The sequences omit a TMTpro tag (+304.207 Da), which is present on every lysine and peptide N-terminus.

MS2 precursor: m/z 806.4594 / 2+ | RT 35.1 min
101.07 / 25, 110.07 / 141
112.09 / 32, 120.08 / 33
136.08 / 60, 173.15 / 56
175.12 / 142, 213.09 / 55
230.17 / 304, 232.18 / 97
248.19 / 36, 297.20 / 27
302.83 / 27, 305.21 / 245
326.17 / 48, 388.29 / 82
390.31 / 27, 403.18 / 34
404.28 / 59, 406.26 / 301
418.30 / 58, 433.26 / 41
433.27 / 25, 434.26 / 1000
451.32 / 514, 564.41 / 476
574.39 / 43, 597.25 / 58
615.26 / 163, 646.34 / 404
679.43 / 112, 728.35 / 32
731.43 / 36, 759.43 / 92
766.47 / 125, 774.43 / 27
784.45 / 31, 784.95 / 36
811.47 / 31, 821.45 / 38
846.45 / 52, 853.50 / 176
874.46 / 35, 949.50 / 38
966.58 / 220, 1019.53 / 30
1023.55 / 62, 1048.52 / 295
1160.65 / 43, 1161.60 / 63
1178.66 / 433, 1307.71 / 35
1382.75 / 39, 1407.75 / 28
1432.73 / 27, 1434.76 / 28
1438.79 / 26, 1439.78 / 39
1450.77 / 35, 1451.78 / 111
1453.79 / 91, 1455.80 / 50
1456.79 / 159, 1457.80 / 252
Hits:
1) EPDLSSDIK [0.99]
Modified residues: only the fixed ones | Precursor error: +1.9 ppm | Share of listed intensity explained: 65% | Backbone bonds with an ion: 7 of 8 | Neutral mass: 1610.904 Da | Order not fixed by the main ion series: P2-D3
Assignments: 213.09: internal-PD, 305.21: intact tag, 326.17: internal-PDL, 403.18: internal-DLSS, 406.26: a1, 434.26: b1, 451.32: y1, 564.41: y2, 615.26: internal-PDLSSD, 646.34: b3, 679.43: y3, 731.43: a4, 759.43: b4, 766.47: y4, 846.45: b5, 853.50: y5, 966.58: y6, 1048.52: b7, 1160.65: y8-H2O, 1161.60: b8, 1178.66: y8

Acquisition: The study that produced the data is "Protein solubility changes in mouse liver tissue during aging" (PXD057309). The biological material was derived from Mus musculus. Experimental condition: run type: fraction series; material: liver; fraction: 22. Protease used: trypsin. Fragmentation by HCD; spectra measured on Orbitrap Exploris 480.